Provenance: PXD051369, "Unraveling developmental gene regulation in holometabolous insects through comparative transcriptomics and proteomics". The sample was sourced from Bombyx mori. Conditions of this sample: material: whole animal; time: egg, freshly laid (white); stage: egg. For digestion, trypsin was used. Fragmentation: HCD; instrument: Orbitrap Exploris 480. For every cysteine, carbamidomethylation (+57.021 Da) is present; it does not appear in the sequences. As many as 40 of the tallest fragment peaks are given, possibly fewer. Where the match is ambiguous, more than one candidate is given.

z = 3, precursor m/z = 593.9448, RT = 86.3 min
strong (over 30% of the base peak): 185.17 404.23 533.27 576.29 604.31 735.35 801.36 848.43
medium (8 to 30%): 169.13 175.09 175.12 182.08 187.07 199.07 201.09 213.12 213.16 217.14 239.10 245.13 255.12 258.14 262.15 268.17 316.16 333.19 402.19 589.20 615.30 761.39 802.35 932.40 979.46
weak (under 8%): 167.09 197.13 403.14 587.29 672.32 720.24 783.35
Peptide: VICGGGAGEMLMAEAASR
Confidence in the match: 99%
PTMs: only the fixed ones; Calculated monoisotopic mass: 1778.8114 Da; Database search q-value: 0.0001; From protein: T-complex protein 1 subunit beta (Q2F6C2); Location: 407-424; Residues the ladder does not order: V1-I2, C3-A7
Matched peaks:
175.12 y1
185.17 a2
187.07 internal GE
201.09 internal AE
213.16 b2
262.15 y2
316.16 y3-NH3
333.19 y3
404.23 y4
533.27 y5
604.31 y6
615.30 b7
672.32 b8
735.35 y7
783.35 b9-H2O
801.36 b9
848.43 y8
932.40 b10